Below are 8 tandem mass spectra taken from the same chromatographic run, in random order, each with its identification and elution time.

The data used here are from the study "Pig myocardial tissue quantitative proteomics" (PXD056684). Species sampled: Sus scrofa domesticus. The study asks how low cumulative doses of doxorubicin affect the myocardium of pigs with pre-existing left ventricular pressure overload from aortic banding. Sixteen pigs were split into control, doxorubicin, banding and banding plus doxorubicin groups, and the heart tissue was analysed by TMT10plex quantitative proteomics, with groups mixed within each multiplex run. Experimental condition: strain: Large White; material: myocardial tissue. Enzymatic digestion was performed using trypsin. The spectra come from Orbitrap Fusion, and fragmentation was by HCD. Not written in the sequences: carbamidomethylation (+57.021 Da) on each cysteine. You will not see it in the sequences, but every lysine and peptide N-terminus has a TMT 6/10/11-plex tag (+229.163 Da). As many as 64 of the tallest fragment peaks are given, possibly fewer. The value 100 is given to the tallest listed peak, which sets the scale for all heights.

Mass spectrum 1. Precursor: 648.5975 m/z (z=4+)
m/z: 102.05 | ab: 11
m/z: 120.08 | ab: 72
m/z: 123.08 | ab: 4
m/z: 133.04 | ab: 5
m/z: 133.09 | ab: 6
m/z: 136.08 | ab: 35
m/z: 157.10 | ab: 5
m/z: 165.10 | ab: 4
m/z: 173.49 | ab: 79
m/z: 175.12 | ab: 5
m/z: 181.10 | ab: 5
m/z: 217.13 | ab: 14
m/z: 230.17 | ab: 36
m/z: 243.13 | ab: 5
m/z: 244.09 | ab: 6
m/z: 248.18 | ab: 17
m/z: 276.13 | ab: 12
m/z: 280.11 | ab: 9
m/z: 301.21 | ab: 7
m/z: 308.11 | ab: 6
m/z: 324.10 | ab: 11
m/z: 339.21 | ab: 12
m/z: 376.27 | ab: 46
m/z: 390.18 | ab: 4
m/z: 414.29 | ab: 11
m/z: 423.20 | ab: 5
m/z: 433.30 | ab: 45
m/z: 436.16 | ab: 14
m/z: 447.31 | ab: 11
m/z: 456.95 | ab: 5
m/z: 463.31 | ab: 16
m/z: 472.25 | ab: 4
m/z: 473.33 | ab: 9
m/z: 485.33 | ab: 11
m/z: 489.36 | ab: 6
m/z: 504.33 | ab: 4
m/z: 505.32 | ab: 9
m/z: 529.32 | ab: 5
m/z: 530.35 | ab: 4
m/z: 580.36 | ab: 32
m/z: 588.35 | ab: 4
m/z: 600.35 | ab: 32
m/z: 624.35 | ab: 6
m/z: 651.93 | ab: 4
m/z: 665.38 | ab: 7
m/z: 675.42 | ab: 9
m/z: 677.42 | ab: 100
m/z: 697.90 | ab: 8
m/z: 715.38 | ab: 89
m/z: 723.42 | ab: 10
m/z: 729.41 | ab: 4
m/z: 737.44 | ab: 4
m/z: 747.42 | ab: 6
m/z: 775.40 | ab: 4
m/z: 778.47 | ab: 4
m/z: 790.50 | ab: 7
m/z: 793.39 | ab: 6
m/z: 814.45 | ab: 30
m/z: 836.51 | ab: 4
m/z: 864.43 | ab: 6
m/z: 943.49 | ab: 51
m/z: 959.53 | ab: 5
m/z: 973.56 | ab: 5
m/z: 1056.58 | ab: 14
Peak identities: y1 376.27, y2 433.30, y3 580.36, y4 677.42, y4++ 339.21, y5 790.50, b1 301.21, b2 414.29, b3 485.33, b4 600.35, b5 715.38, b6 814.45, b7 943.49, b8 1056.58, internal-EL 243.13, internal-FQ 276.13, internal-CF-CO 280.11, internal-CF 308.11, internal-YC 324.10, internal-FQF 423.20, internal-CFQ 436.16, imm. E 102.05, imm. F 120.08, imm. C(cam) 133.04, imm. Y 136.08, intact tag 230.17
Top hit: ALADDVELYCFQFLPFGK
Conf.: firm
RT: 305.0 min

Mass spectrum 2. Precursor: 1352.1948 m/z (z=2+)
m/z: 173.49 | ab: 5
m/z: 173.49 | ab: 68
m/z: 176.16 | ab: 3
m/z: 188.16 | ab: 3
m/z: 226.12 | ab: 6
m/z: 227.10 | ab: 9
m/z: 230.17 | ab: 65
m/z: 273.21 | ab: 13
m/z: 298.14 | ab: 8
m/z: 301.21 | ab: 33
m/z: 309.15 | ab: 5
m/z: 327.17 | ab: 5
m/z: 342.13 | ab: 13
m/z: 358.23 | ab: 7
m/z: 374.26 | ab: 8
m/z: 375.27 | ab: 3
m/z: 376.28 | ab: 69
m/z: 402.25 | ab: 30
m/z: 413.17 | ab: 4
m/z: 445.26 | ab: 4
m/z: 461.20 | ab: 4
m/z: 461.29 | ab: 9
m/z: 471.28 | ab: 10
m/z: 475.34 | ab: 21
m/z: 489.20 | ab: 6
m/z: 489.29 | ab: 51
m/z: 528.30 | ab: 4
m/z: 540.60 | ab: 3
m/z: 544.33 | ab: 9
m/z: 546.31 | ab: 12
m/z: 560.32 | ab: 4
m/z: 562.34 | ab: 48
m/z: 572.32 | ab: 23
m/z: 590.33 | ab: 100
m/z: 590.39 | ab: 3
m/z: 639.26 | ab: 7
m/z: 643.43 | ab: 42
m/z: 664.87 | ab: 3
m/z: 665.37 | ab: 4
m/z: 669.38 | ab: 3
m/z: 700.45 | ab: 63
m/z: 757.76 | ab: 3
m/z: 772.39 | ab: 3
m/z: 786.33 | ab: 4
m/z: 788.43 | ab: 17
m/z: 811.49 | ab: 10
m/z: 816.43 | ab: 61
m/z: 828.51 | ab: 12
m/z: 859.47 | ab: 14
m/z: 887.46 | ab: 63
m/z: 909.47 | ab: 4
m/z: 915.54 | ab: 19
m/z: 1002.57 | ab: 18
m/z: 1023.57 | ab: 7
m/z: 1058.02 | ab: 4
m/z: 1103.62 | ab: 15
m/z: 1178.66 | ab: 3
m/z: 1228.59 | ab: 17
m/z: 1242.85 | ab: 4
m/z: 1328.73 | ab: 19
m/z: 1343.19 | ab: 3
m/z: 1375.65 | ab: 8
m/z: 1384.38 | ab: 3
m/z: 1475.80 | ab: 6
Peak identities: y1 376.28, y2 475.34, y4 643.43, y5 700.45, y6 828.51, y7 915.54, y8 1002.57, y9 1103.62, y11 1328.73, y11++ 664.87, y12 1475.80, b1 301.21, b2 402.25, b3 489.29, b4 590.33, b6 816.43, b7 887.46, b10 1228.59, b11 1375.65, y6-NH3 811.49, b3-H2O 471.28, b4-H2O 572.32, b5-H2O 669.38, a1 273.21, a2 374.26, a3 461.29, a4 562.34, a6 788.43, a7 859.47, p-H2O++ 1343.19, internal-PQ 226.12, internal-PE 227.10, internal-PEA 298.14, internal-PQT-H2O 309.15, internal-PQT 327.17, internal-PED 342.13, internal-APED 413.17, internal-PEDF 489.20, internal-PEAPED 639.26, intact tag 230.17, y11++ isotope 665.37
Top hit: ATSTPEAPEDFPQTSSQGPAVK
Conf.: firm
RT: 92.2 min

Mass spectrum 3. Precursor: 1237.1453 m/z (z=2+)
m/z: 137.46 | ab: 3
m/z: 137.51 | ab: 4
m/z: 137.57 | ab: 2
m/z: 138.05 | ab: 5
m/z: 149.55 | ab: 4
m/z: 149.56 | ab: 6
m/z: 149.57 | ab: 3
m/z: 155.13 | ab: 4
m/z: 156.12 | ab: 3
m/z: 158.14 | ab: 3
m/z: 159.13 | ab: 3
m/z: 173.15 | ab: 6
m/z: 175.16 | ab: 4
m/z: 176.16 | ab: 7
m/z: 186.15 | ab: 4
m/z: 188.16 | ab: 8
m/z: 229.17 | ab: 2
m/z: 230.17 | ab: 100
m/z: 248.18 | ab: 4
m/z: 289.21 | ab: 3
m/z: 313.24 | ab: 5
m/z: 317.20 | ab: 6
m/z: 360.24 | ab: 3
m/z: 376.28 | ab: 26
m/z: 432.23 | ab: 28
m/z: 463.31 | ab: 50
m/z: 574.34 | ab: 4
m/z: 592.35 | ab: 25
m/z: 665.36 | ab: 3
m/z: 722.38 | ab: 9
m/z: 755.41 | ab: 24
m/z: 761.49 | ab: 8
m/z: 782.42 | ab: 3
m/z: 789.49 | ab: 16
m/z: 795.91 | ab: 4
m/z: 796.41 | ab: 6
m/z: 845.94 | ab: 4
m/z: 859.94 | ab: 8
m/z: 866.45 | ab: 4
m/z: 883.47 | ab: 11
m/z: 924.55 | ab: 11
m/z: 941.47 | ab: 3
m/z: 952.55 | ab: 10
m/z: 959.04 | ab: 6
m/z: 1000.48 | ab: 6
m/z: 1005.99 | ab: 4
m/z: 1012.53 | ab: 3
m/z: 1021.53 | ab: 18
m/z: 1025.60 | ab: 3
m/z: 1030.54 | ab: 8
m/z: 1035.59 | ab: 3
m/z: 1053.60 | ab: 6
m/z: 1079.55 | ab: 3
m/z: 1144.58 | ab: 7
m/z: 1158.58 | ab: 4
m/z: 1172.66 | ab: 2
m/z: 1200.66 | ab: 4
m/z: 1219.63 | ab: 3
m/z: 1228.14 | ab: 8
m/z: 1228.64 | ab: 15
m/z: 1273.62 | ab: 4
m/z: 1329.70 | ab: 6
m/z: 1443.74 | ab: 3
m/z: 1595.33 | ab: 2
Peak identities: y1 376.28, y2 463.31, y3 592.35, y4 755.41, y5 883.47, y6 1030.54, y7 1144.58, y8 1273.62, y12++ 1021.53, b1 317.20, b2 432.23, b3 789.49, b4 952.55, b5 1053.60, b6 1200.66, b7 1329.70, b7++ 665.36, b8 1443.74, b8++ 722.38, b9++ 795.91, b10++ 859.94, b11++ 941.47, b12++ 1005.99, y3-H2O 574.34, y5-NH3 866.45, y6-H2O 1012.53, b5-H2O 1035.59, a1 289.21, a3 761.49, a4 924.55, a5 1025.60, a6 1172.66, p-H2O++ 1228.14, p-NH3++ 1228.64, intact tag 230.17, b9++ isotope 796.41
Top hit: SDKYTFENFQYESK
Conf.: firm
RT: 102.1 min

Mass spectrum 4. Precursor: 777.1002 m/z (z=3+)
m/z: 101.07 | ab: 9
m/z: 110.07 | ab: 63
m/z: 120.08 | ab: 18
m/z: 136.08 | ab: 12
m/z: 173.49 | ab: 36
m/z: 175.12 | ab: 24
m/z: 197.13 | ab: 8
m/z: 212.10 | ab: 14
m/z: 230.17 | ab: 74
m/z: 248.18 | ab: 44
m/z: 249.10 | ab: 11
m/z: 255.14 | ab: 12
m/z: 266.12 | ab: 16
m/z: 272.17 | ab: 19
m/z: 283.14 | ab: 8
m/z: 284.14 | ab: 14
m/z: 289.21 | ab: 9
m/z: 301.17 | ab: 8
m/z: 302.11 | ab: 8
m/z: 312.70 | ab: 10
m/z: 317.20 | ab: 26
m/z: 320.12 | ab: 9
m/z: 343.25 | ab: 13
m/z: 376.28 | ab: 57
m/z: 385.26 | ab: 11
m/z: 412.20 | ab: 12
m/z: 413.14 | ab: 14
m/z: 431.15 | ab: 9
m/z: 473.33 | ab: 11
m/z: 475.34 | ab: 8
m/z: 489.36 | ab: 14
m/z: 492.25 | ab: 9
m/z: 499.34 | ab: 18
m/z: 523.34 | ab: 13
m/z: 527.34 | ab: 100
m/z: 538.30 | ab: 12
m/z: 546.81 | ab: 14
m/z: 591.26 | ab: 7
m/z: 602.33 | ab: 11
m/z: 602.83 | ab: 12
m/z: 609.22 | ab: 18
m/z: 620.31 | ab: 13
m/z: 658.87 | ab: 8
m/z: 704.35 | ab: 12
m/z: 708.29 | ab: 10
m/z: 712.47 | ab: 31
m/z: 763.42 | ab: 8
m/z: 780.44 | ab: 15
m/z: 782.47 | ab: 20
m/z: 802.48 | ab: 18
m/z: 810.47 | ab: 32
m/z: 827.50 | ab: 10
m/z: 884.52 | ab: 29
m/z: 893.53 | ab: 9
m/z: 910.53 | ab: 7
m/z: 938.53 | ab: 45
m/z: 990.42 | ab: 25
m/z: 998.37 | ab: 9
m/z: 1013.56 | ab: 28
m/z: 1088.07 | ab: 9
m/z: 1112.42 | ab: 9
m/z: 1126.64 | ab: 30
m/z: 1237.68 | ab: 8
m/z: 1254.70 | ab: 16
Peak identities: y1 175.12, y2 272.17, y3 385.26, y6 712.47, y7 827.50, y8 884.52, y9 1013.56, y10 1126.64, y11 1254.70, b1 317.20, b3 527.34, b5 810.47, b6 938.53, b7++ 538.30, b8++ 602.33, b9++ 658.87, y2-NH3 255.14, y11-NH3 1237.68, a1 289.21, a3 499.34, a5 782.47, a6 910.53, internal-QH 266.12, internal-PW 284.14, internal-PWQ 412.20, imm. Q 101.07, imm. H 110.07, intact tag 230.17, b8++ isotope 602.83
Top hit: SPLPWQHQLEGDTLIIPR
Conf.: firm
RT: 167.2 min

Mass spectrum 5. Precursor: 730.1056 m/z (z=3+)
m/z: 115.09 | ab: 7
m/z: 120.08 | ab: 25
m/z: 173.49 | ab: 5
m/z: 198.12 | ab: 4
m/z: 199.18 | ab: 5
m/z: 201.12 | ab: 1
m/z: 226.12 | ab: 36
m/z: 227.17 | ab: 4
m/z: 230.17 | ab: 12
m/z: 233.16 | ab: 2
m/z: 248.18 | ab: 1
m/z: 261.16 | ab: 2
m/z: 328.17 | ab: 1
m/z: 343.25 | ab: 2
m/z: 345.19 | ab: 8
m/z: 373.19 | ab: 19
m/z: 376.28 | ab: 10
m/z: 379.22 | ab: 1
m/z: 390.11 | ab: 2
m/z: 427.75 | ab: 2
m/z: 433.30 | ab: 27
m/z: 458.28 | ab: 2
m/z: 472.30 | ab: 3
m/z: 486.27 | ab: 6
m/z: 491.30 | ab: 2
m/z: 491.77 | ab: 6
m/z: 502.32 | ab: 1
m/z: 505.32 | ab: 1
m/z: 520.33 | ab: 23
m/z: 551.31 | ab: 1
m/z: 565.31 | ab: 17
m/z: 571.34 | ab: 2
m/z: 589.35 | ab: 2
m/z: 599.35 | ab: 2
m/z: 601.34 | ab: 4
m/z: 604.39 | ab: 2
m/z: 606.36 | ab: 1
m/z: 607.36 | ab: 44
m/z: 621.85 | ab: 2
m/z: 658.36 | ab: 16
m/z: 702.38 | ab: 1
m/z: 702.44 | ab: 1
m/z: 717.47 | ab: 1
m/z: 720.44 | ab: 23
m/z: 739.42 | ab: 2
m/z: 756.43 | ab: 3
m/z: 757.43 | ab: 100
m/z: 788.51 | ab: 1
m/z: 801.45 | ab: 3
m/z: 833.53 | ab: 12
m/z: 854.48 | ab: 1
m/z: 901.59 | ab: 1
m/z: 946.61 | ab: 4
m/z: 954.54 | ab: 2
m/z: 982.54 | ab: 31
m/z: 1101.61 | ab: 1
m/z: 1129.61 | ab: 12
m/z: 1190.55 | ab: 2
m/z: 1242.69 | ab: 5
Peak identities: y1 376.28, y2 433.30, y3 520.33, y4 607.36, y5 720.44, y6 833.53, y7 946.61, b1 343.25, b2 472.30, b3 601.34, b4 658.36, b5 757.43, b6 854.48, b7 982.54, b8 1129.61, b9 1242.69, y3-H2O 502.32, y4-H2O 589.35, y5-H2O 702.44, b5-H2O 739.42, a7 954.54, a8 1101.61, internal-PQ-CO 198.12, internal-LI-CO 199.18, internal-IS 201.12, internal-PQ 226.12, internal-LI 227.17, internal-FL-CO 233.16, internal-FL 261.16, internal-PQF 373.19, internal-PQFL 486.27, internal-PQFLI 599.35, imm. F 120.08, intact tag 230.17
Top hit: IEEGVPQFLILISSGK
Conf.: firm
RT: 290.5 min

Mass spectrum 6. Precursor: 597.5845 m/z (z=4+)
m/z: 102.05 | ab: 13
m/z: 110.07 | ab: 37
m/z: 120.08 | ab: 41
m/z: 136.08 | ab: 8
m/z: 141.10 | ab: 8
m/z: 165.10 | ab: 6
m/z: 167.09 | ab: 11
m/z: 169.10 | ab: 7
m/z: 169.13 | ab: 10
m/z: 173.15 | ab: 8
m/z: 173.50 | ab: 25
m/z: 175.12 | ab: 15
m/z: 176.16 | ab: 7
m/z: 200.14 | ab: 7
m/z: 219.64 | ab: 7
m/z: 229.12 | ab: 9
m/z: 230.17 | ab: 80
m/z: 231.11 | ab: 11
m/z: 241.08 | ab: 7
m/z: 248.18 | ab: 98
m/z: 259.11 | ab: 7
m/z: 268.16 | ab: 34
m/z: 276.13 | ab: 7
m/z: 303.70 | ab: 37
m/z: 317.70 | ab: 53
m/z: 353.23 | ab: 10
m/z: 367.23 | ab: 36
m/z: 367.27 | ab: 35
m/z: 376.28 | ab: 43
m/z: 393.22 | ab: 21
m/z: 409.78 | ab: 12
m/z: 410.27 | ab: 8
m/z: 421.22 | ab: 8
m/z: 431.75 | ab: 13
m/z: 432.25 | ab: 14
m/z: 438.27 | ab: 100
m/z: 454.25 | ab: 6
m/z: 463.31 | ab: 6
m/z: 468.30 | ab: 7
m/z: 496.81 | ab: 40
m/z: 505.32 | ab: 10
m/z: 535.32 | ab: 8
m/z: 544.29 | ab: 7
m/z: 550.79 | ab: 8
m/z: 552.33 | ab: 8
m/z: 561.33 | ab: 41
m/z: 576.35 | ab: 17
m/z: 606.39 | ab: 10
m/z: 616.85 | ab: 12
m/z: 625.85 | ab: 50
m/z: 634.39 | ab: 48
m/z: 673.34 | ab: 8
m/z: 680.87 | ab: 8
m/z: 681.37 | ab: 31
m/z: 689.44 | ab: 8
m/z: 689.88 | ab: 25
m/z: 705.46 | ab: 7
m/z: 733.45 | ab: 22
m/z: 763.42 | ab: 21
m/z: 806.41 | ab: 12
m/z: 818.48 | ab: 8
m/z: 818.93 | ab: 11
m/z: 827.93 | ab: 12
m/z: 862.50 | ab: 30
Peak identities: y1 376.28, y2++ 367.27, y4++ 468.30, y5++ 496.81, y6++ 561.33, y7++ 625.85, y8++ 689.88, y9++ 763.42, y10++ 827.93, b1 367.23, b2 438.27, b2++ 219.64, b3 535.32, b3++ 268.16, b4 634.39, b4++ 317.70, b5 733.45, b6 862.50, b6++ 431.75, y6-H2O++ 552.33, y7-H2O++ 616.85, y8-H2O++ 680.87, y8-NH3++ 681.37, y10-H2O++ 818.93, a2 410.27, a4 606.39, a5 705.46, internal-AP-CO 141.10, internal-AP 169.10, internal-VE 229.12, internal-FQ 276.13, imm. E 102.05, imm. H 110.07, imm. F 120.08, intact tag 230.17, b6++ isotope 432.25
Top hit: HAPVVEFQEEGSDKK
Conf.: firm
RT: 50.0 min

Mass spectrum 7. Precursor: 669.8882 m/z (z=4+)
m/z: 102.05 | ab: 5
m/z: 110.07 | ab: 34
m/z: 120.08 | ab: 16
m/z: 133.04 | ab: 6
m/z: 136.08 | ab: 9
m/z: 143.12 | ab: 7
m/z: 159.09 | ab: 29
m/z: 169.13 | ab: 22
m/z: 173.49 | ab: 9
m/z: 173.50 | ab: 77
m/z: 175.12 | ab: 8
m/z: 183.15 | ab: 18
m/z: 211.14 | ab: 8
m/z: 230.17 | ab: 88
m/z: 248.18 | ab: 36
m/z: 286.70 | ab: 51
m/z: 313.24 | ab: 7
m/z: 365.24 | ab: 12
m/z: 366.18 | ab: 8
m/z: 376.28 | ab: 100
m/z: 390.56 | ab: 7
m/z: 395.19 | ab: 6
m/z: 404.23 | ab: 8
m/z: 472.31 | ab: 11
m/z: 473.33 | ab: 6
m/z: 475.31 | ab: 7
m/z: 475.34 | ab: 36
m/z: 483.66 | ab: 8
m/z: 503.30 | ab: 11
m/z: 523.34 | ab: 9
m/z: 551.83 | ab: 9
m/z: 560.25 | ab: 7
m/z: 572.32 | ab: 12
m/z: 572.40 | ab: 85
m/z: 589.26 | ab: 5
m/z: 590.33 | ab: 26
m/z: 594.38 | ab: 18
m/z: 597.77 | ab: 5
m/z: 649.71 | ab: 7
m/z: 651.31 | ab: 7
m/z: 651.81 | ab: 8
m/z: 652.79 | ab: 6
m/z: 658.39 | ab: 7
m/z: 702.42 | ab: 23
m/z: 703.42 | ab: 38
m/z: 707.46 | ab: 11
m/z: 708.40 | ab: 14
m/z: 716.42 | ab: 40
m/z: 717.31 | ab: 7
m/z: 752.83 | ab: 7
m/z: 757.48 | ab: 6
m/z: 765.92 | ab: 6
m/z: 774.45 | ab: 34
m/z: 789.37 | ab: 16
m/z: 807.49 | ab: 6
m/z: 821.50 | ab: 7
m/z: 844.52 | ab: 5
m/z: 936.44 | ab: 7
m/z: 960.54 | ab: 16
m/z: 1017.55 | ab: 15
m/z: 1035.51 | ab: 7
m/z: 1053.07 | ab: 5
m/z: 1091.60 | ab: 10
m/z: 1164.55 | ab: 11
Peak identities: y1 376.28, y2 475.34, y3 572.40, y3++ 286.70, y6 757.48, b2 404.23, b3 503.30, b4 590.33, b5 703.42, b6 774.45, b7 960.54, b9++ 716.42, b11++ 821.50, b15++ 1017.55, b16++ 1053.07, b4-H2O 572.32, a3 475.31, internal-PI-CO 183.15, internal-PI 211.14, internal-NK 472.31, internal-WNK 658.39, imm. Y 136.08, imm. W 159.09, intact tag 230.17
Top hit: SSVSLAWNKPIYDGGAPVK
Conf.: firm
RT: 135.5 min

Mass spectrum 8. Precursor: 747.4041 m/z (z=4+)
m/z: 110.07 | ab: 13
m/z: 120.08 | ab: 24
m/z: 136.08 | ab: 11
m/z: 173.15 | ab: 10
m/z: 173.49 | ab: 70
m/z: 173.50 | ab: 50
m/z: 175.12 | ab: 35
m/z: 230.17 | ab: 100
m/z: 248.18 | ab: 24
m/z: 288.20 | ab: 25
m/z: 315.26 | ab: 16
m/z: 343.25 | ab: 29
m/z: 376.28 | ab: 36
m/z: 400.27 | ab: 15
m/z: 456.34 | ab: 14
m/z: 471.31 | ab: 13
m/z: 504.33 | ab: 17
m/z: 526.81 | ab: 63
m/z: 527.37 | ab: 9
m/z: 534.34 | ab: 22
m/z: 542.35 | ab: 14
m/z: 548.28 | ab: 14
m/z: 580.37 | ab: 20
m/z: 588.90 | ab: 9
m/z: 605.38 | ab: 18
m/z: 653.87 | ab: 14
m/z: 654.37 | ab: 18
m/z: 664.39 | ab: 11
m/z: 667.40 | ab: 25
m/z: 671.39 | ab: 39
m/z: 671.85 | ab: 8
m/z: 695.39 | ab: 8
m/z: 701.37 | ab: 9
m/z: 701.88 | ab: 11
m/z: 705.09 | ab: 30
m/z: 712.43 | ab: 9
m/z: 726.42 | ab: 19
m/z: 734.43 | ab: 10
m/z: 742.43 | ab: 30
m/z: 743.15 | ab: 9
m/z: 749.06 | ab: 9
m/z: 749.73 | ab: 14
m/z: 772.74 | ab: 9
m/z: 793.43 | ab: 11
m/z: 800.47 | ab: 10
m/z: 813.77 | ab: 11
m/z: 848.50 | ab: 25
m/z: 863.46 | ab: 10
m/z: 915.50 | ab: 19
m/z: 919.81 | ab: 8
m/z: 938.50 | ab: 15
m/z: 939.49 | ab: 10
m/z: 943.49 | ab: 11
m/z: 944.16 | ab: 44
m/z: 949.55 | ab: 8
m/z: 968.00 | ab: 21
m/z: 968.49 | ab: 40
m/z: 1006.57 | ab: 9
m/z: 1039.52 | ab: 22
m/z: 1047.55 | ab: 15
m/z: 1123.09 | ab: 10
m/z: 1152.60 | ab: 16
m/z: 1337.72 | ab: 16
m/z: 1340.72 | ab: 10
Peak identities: y1 175.12, y4 548.28, y6++ 526.81, y9++ 701.37, y14++ 1123.09, y14+++ 749.06, y15+++ 772.74, b2 400.27, b3 471.31, b4 542.35, b5 671.39, b6 742.43, b9++ 664.39, b11++ 793.43, b14++ 968.00, b16+++ 813.77, p-NH3++++ 743.15, imm. F 120.08, imm. Y 136.08, intact tag 230.17, y9++ isotope 701.88, b14++ isotope 968.49
Top hit: GIAAEAPMKEEYADFKPFER
Conf.: firm
Probably co-isolated: LLASADDFGK, 2+, precursor 747.93. Ions: y1 376.28, b2 456.34, b3 527.37, y3 580.37, y4 695.39, b6 800.47, b7 915.50, y8 1039.52, y9 1152.60
RT: 129.4 min